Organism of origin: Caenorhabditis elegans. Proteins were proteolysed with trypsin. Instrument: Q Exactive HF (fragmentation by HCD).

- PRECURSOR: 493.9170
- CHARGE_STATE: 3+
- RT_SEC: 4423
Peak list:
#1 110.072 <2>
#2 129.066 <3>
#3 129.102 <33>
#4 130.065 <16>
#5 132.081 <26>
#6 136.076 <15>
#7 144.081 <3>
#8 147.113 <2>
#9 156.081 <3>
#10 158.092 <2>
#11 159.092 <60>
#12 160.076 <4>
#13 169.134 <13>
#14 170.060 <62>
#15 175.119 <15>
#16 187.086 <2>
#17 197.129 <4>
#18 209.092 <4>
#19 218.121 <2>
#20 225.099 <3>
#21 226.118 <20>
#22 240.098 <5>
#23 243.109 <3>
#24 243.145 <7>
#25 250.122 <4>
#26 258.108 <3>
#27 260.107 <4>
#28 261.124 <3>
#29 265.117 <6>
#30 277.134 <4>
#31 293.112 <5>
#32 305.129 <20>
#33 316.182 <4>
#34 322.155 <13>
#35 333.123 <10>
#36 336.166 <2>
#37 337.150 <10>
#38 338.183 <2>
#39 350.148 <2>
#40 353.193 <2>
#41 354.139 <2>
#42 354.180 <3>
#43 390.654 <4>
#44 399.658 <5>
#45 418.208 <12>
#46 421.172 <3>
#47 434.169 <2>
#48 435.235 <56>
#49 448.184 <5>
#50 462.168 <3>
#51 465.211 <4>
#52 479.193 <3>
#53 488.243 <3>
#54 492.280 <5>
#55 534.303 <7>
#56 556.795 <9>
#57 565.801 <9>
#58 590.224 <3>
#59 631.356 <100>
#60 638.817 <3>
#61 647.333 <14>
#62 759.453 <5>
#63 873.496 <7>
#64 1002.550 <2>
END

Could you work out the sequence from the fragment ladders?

For precursor m/z 493.9170 and charge 3+: neutral mass 1478.729 Da.

y series (read from the C-terminus; start 19.018, water plus a proton):
y1 175.119: +156.101 = R
y2 338.183: +163.064 = Y
y3 435.235: +97.052 = P
y4 534.303: +99.068 = V
y5 631.356: +97.053 = P
y6 759.453: +128.097 = K
y7 873.496: +114.043 = N
From the last y ion up to MH+: 606.24 = a stretch that the mass alone does not identify

b-ion series, N-terminus onward, starting at 1.007 (a proton):
b2 350.148: +349.141 = a gap, perhaps W + Y
b3 479.193: +129.045 = E

Across the two ladders, b 479.193 to the complement of y 873.496: 128.05 = Q

So far the sequence reads [349.141 Da]EQNKPVPYR, with masses in place of the unread parts.

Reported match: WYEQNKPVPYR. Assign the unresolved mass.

349.141: WY, 349.143 by calculation
Total: 1478.731 Da calculated, 1478.729 Da from the precursor.

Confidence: very strong, 99%
Marked peaks:
* 136.08 = immonium Y
* 158.09 = y1-NH3
* 159.09 = immonium W
* 169.13 = internal-PV-CO
* 175.12 = y1
* 197.13 = internal-PV
* 218.12 = y3²⁺
* 240.10 = internal-EQ-H2O
* 243.11 = internal-QN
* 243.15 = internal-NK
* 258.11 = internal-EQ
* 261.12 = internal-PY
* 265.12 = internal-YE-CO
* 293.11 = internal-YE
* 316.18 = y5²⁺
* 322.16 = a2
* 338.18 = y2
* 350.15 = b2
* 418.21 = y3-NH3
* 421.17 = internal-YEQ
* 435.24 = y3
* 465.21 = b7-NH3²⁺
* 479.19 = b3
* 488.24 = p-NH3³⁺
* 534.30 = y4
* 556.80 = y9-H2O²⁺
* 565.80 = y9²⁺
* 590.22 = b4-NH3
* 631.36 = y5
* 638.82 = y10-NH3²⁺
* 647.33 = y10²⁺
* 759.45 = y6
* 873.50 = y7